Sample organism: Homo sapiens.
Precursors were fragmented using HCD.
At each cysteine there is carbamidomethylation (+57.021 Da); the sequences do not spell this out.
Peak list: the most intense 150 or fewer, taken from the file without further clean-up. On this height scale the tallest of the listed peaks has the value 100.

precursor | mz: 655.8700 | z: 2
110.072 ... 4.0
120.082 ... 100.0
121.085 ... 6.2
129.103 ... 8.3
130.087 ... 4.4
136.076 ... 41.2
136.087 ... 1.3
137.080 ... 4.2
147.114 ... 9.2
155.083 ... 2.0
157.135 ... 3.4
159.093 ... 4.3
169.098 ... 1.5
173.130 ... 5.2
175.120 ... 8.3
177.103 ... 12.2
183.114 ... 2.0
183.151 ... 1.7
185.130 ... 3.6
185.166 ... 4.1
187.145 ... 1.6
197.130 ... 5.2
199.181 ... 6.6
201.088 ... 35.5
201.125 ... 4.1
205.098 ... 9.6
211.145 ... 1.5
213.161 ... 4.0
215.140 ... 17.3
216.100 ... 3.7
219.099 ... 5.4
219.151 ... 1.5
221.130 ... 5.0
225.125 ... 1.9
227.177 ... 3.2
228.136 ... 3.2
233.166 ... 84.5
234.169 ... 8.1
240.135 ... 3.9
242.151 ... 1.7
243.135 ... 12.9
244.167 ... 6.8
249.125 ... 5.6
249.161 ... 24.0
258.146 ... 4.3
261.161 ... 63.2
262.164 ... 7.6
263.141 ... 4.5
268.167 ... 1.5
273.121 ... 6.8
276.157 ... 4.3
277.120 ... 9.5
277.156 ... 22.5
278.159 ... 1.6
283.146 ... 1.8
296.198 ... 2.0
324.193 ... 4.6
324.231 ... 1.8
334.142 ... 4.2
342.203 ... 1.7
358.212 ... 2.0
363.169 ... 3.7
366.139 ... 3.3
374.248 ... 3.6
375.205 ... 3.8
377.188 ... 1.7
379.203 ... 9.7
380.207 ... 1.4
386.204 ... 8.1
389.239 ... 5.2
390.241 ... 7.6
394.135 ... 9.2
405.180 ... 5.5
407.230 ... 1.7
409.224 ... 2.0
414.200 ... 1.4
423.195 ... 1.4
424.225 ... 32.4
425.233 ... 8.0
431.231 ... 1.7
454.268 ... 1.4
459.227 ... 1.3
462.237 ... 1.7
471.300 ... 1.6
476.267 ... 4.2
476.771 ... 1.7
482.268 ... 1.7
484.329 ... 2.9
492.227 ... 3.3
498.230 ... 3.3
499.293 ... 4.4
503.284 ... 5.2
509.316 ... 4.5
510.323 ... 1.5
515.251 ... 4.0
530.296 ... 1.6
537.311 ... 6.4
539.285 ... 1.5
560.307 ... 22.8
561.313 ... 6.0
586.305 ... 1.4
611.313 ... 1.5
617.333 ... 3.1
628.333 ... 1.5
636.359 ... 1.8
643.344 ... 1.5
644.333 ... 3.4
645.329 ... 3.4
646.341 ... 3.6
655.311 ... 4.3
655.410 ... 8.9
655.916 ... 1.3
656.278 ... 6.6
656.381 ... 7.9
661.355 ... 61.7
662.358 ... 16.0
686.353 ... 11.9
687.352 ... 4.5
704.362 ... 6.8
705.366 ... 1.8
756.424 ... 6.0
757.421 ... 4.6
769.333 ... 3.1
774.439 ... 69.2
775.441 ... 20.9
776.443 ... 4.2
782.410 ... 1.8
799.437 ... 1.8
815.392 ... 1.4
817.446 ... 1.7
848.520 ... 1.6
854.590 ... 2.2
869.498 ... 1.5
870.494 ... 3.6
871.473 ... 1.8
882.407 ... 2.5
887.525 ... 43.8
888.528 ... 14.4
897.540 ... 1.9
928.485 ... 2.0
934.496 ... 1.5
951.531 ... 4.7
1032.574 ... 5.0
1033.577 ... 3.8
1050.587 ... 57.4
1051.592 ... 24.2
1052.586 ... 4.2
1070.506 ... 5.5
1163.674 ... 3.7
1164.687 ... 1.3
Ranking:
* FLYLITGNLEK | 90%
PTMs: none | Elemental formula: C63H99N13O17 | Monoisotopic mass: 1309.7282 Da | Bonds covered: 10 of 10 | Protein: Coatomer subunit alpha (COPA, P53621) | Residues: 705-715 | Species: Homo sapiens | Neutral mass: 1309.725 Da
Fragment ions:
imm F 120.082
imm F isotope 121.085
y1-H2O 129.103
y1-NH3 130.087
imm Y 136.076
imm Y isotope 137.080
y1 147.114
internal IT-CO 187.145
internal IT-H2O 197.130
internal LI-CO 199.181
internal IT 215.140
internal LE-H2O 225.125
internal LI 227.177
internal NL 228.136
a2 233.166
a2 isotope 234.169
internal LE 243.135
internal LY-CO 249.161
y2-H2O 258.146
b2 261.161
b2 isotope 262.164
internal TGN 273.121
y2 276.157
internal LY 277.156
internal LY isotope 278.159
internal ITGN 386.204
y3 389.239
internal LYL 390.241
internal GNLE 414.200
b3 424.225
y4 503.284
a4 509.316
a4 isotope 510.323
b4 537.311
y5 560.307
y5 isotope 561.313
y6-H2O 643.344
y6-NH3 644.333
y6 661.355
y6 isotope 662.358
y7-H2O 756.424
y7-H2O isotope 757.421
y7 774.439
y7 isotope 775.441
y7 2nd isotope 776.443
y8-NH3 870.494
y8 887.525
y8 isotope 888.528
y9-H2O 1032.574
y9-H2O isotope 1033.577
y9 1050.587
y9 isotope 1051.592
y9 2nd isotope 1052.586
y10 1163.674
y10 isotope 1164.687